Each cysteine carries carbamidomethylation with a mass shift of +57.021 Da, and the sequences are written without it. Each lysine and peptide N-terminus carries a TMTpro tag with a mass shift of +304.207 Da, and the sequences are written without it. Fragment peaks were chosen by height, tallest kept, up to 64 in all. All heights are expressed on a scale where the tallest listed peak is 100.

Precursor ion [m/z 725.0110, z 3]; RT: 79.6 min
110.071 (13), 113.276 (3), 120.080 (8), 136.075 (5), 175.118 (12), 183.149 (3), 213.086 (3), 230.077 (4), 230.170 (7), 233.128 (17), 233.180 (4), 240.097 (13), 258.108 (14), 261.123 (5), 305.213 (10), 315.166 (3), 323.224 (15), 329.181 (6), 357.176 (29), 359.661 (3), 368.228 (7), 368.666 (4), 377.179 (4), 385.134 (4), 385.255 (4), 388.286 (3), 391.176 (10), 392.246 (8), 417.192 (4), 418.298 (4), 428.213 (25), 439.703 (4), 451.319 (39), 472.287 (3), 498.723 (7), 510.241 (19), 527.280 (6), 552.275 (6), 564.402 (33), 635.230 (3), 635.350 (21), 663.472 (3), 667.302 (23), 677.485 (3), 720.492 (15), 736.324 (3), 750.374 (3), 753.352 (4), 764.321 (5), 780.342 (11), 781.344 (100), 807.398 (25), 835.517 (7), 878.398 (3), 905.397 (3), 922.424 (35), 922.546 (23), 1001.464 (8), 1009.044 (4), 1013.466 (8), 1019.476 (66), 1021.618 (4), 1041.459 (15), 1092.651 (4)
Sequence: SCDNPYIPN(deam)GDYSPLR, confident
Monoisotopic mass: 2172.0118 Da
Share of listed intensity explained: 56%
Cleavages seen: 14 of 15
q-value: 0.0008
Protein: Complement factor H (CFH, P08603)
Measured neutral mass: 2172.011 Da
Stretches of unproven order: P14-L15
Peak assignments:
136.075	imm. Y
175.118	y(1)
213.086	PN(deam) internal
230.077	DN internal
233.128	PY-CO internal
261.123	PY internal
305.213	cleaved tag
368.228	y(3)-NH3
385.134	PN(deam)GD internal
385.255	y(3)
392.246	b(1)
472.287	y(4)
510.241	y(9)++
552.275	b(2)
635.230	PN(deam)GDYS internal
635.350	y(5)
667.302	b(3)
750.374	y(6)
753.352	a(4)
764.321	b(4)-NH3
781.344	b(4)
807.398	y(7)
878.398	b(5)
905.397	y(8)-NH3
922.424	y(8)
1001.464	y(9)-H2O
1013.466	a(6)
1019.476	y(9)
1041.459	b(6)

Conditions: The sample is from Homo sapiens. The proteins underwent trypsin digestion. The mass spectrometer used was Orbitrap Exploris 480, with HCD as the fragmentation method.